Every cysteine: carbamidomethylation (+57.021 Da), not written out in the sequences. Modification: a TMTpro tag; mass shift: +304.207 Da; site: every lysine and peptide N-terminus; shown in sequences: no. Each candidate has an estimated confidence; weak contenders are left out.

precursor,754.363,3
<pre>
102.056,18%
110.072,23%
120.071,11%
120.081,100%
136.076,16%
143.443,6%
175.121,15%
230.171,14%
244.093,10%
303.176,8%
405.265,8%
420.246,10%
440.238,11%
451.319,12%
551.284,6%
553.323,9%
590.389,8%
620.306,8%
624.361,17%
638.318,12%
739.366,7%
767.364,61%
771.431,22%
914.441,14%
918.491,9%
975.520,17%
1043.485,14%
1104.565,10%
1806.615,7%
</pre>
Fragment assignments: [(175.121, "y1"), (303.176, "y2"), (440.238, "y3"), (553.323, "y4"), (624.361, "y5"), (771.431, "y6"), (918.491, "y7"), (975.520, "y8"), (1104.565, "y9"), (420.246, "b1"), (551.284, "b2"), (638.318, "b3"), (767.364, "b4"), (914.441, "b5"), (1043.485, "b6"), (620.306, "b3-H2O"), (739.366, "a4"), (244.093, "EN internal"), (102.056, "imm E"), (110.072, "imm H"), (120.081, "imm F")]
Candidate peptides:
1. DMSEFENEGFFALHQR | 99%
PTMs: only the fixed ones | Monoisotopic mass: 2260.0544 Da | Explained intensity: 83% | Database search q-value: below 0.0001 | Species: Mus musculus | Neutral mass: 2260.067 Da

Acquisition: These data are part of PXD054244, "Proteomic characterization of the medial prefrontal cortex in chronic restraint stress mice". Sample organism: Mus musculus. The sample: material: medial prefrontal cortex. Cleaved with trypsin. Spectra were acquired on Orbitrap Fusion Lumos.